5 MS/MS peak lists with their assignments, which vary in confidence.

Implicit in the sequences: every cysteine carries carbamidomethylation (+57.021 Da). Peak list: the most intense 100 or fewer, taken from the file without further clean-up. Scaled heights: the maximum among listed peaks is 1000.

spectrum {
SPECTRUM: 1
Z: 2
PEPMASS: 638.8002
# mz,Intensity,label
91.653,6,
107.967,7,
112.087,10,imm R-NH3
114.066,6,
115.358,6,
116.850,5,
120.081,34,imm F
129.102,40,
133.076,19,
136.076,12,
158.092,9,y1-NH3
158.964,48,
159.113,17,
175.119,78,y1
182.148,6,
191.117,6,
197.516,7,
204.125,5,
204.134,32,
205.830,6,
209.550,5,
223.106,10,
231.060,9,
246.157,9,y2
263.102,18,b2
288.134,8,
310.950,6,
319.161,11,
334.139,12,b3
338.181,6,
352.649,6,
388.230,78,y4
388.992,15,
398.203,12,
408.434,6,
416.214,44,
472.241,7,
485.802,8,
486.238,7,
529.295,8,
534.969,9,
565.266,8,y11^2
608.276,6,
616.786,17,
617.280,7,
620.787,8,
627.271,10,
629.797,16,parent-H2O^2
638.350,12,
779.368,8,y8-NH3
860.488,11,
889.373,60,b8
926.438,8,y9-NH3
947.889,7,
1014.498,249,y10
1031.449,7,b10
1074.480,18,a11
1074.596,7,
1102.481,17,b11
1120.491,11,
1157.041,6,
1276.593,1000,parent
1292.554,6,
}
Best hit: FDAFGTLDAAAR + a sodium ion in place of a proton (+21.982 Da) (site open)
Match confidence: low
Observed mass: 1275.586 Da

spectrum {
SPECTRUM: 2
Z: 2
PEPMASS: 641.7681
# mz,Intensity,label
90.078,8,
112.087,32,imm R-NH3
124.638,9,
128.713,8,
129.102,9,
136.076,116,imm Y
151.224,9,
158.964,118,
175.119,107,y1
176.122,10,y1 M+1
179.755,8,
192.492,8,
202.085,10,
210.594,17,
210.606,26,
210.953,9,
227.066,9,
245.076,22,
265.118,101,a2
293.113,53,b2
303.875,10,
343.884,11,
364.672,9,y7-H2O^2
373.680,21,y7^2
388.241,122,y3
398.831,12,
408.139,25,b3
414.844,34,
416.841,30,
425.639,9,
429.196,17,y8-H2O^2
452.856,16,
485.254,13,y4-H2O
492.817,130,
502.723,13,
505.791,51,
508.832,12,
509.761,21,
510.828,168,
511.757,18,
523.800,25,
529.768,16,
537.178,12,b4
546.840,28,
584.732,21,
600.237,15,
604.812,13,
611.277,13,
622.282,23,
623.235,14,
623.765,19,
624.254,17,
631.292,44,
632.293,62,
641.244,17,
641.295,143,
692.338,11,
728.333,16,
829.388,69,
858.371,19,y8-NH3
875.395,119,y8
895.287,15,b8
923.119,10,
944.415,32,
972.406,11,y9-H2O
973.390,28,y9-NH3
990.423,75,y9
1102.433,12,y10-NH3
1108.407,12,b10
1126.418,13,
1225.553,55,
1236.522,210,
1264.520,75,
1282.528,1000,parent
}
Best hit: YEDES[Formyl]GADGRR
Match confidence: high
Monoisotopic mass: 1281.5222 Da; Precursor error: -0.4 ppm; Bonds covered: 5 of 10; Source protein: Putative Surface associated S-layer protein (NCAV_0187, A0A2K5AP30); Observed mass: 1281.522 Da; Order taken from the database: Y1-E2, S5-D8, G9-R10

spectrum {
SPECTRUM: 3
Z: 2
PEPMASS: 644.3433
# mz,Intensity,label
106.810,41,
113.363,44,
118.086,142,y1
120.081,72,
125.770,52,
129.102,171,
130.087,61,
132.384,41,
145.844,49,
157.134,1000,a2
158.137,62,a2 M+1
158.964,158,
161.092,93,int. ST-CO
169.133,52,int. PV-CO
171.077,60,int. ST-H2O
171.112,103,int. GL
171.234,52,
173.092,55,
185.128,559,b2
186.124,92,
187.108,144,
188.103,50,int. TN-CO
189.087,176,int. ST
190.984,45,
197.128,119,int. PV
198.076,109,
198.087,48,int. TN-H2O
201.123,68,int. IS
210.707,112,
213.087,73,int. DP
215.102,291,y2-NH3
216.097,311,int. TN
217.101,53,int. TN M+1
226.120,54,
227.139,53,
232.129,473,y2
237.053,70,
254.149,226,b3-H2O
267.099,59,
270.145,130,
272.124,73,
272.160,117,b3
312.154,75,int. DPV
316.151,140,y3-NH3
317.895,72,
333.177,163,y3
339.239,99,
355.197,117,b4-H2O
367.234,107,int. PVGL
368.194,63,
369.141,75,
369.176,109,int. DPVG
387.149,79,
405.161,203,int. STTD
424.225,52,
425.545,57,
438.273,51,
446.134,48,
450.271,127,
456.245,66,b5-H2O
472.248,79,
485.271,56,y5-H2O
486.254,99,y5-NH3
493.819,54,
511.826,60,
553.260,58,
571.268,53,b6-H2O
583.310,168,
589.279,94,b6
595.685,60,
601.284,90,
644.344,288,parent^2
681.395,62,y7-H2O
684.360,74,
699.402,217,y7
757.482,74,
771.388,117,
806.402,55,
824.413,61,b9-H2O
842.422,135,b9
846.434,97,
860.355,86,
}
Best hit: AISTTDPVGLTNV
Match confidence: very high
Monoisotopic mass: 1286.6718 Da; Precursor error: +0.2 ppm; Bonds covered: 7 of 12; Source protein: Putative Surface associated S-layer protein (NCAV_0187, A0A2K5AP30); Observed mass: 1286.672 Da; Cleavage: one end was not made by the enzyme; Order taken from the database: A1-I2, T4-D6, P7-G9

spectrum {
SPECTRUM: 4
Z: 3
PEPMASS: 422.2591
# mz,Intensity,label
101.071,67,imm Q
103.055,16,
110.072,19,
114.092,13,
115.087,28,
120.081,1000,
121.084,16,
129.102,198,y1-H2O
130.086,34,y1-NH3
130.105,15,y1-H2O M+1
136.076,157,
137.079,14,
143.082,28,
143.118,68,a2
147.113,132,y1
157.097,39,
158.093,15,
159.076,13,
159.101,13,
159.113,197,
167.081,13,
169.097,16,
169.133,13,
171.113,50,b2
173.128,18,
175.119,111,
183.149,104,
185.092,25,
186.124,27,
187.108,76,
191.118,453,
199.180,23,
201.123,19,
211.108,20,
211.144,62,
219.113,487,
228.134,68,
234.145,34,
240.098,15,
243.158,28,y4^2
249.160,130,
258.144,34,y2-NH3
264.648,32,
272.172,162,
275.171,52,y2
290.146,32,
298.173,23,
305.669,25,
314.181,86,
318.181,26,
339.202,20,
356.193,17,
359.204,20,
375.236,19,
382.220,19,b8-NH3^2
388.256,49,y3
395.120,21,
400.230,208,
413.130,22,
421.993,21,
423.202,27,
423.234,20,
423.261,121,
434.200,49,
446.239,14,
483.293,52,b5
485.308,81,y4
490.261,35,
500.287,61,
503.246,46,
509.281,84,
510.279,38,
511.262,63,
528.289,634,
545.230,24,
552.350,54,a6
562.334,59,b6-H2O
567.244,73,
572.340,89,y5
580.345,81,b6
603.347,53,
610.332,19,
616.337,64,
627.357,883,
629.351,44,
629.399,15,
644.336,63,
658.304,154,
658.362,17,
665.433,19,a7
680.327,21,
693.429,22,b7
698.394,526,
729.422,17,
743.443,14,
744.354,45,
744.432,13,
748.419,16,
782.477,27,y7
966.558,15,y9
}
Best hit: LGKPSPLSPLQK
Match confidence: high
Monoisotopic mass: 1263.7551 Da; Precursor error: +0.3 ppm; Bonds covered: 9 of 11; Source protein: Putative Surface associated S-layer protein (NCAV_0187, A0A2K5AP30); Observed mass: 1263.755 Da; Cleavage: one end was not made by the enzyme; Order taken from the database: L1-G2, P4-S5

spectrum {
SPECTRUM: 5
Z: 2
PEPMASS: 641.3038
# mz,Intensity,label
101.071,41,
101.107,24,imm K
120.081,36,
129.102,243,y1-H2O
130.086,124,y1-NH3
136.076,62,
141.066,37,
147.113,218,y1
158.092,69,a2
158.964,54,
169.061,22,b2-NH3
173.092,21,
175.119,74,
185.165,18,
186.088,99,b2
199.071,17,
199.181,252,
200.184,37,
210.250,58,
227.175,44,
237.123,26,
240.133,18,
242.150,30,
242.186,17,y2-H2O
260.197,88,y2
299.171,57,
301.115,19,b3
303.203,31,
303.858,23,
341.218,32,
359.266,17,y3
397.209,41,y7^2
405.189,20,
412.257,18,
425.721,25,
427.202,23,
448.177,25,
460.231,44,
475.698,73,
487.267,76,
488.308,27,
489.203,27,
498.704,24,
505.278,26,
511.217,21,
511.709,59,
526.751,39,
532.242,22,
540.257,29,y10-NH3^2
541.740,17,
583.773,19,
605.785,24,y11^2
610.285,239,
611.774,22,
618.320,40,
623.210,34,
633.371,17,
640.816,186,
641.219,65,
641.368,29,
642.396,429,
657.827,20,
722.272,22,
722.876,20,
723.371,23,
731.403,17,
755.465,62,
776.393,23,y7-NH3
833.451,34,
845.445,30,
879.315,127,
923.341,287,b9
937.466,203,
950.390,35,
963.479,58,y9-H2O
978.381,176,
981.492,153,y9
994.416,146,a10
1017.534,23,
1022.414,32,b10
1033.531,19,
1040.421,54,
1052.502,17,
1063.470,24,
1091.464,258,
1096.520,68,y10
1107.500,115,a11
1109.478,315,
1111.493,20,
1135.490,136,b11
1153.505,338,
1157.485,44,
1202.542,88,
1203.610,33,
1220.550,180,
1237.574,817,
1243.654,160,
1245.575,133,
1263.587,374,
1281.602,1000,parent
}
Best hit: ANDSTPGIEVLK, carrying a calcium ion in place of two protons (+37.947 Da) at an undetermined site
Match confidence: high
Source protein: Uncharacterized protein (NCAV_1162, A0A2K5ARU7); Observed mass: 1280.593 Da

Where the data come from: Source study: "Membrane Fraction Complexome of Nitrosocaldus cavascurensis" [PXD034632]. Biological source: Candidatus Nitrosocaldus cavascurensis. Recorded for this sample: material: cell membrane fraction; medium: freshwater medium with 1 mM ammonium chloride and 1 mM pyruvate; setting: bioreactor batch culture at 68 °C, pH 7.0; extract: n-dodecyl-beta-D-maltoside solubilized membrane proteins, blue-native PAGE gel bands. Proteolysis was carried out with trypsin. The instrument used was Q Exactive HF. The peak lists were processed by MaxQuant, which moves fragments of known charge to their 1+ m/z.